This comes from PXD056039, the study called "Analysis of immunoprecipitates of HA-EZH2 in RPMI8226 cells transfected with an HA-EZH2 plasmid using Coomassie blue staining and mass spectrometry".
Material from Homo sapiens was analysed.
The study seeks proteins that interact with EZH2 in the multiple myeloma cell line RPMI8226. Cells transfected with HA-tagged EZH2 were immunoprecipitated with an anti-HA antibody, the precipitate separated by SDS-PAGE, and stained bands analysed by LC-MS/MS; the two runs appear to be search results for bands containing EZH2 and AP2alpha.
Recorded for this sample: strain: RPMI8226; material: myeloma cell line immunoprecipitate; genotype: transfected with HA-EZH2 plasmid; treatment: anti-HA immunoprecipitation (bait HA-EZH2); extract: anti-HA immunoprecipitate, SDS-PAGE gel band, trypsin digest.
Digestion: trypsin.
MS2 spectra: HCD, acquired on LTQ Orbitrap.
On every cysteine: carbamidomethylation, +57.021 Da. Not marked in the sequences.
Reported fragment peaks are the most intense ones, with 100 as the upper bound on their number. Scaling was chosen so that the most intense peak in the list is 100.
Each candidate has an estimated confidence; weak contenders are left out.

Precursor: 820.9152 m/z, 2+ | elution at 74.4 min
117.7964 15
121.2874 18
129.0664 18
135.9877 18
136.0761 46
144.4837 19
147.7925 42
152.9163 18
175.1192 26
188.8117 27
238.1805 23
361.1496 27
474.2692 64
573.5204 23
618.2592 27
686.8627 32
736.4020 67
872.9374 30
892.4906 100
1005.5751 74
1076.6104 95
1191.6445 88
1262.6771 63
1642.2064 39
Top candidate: YSQADALK(fo)YVGIER (0.90)
Molecular formula: C73H113N19O24
Calculated monoisotopic mass: 1639.8206 Da
Mass error: -2.9 ppm
Intensity explained: 71%
Bond coverage: 8 of 13
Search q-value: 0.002
Measured neutral mass: 1639.816 Da
Fragment matches:
m/z 892.4906: y7
m/z 1076.6104: y9
m/z 1191.6445: y10
m/z 1005.5751: y8
m/z 736.4020: y6
m/z 474.2692: y4
m/z 1262.6771: y11
m/z 136.0761: immonium Y
m/z 686.8627: y12-H2O^2
m/z 618.2592: b6-H2O
m/z 361.1496: b3-H2O
m/z 175.1192: y1